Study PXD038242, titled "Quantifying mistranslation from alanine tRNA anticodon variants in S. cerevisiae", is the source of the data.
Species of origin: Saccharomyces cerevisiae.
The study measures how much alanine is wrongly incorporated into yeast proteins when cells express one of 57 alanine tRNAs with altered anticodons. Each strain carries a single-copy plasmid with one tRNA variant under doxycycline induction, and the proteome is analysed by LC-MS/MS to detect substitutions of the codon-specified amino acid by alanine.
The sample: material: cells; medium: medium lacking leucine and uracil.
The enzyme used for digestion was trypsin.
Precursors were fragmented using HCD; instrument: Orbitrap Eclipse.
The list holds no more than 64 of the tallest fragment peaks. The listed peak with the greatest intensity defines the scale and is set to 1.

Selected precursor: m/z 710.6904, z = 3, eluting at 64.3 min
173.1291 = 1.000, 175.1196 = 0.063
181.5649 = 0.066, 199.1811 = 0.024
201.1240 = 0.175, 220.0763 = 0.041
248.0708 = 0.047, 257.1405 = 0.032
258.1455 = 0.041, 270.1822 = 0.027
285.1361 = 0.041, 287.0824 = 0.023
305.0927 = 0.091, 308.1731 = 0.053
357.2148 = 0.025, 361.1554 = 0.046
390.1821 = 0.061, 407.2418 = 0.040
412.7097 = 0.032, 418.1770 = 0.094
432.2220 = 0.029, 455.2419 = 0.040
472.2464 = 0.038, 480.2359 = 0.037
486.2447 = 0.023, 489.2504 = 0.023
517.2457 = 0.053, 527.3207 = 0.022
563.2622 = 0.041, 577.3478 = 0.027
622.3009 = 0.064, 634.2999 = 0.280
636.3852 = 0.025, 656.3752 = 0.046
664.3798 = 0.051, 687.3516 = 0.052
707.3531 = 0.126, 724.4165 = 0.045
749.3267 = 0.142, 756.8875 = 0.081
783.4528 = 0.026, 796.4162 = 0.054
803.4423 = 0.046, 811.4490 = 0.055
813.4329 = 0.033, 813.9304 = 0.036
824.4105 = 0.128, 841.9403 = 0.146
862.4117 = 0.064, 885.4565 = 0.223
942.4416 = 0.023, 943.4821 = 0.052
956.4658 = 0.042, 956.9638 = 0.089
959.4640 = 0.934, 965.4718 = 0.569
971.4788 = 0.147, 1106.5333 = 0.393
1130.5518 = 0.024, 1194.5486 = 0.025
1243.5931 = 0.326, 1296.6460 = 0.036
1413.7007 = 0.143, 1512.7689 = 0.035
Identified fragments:
173.1291: a2+
175.1196: y1+
201.1240: b2+
220.0763: int(C[+57.0215]S-CO)
248.0708: int(C[+57.0215]S)
257.1405: int(HF-CO)
258.1455: int(SGL)
270.1822: int(VK[+42.0106])
285.1361: int(HF)
287.0824: int(C[+57.0215]SG-H2O)
305.0927: int(C[+57.0215]SG)
308.1731: int(K[+42.0106]H)
357.2148: int(SGLV)
361.1554: b3+
407.2418: int(VK[+42.0106]H)
418.1770: int(C[+57.0215]SGL)
432.2220: y3+
455.2419: int(K[+42.0106]HF)
480.2359: y8++
563.2622: y4+
622.3009: y10++
634.2999: y5+
707.3531: y11++
749.3267: y6+
756.8875: y12++
813.4329: y13++
813.9304: y13++ M+1
841.9403: y14++
862.4117: y7+
885.4565: y15++
942.4416: y8-NH3+
956.4658: y16-H2O++
956.9638: y16-NH3++
959.4640: y8+
965.4718: y16++
1106.5333: y9+
1243.5931: y10+
1413.7007: y11+
1512.7689: y12+
Rank 1: TVC[+57.0215]SGLVK[+42.0106]HFPLDAMQER (confidence 99%)
Calculated mass: 2129.0398 Da
Error: +4.5 ppm
Intensity explained: 83%
Bond coverage: 15 of 17
Protein: tRNA-aminoacylation cofactor ARC1 (ARC1, P46672)
Location: 243-260
Stretches of unproven order: T1-V2, Q16-E17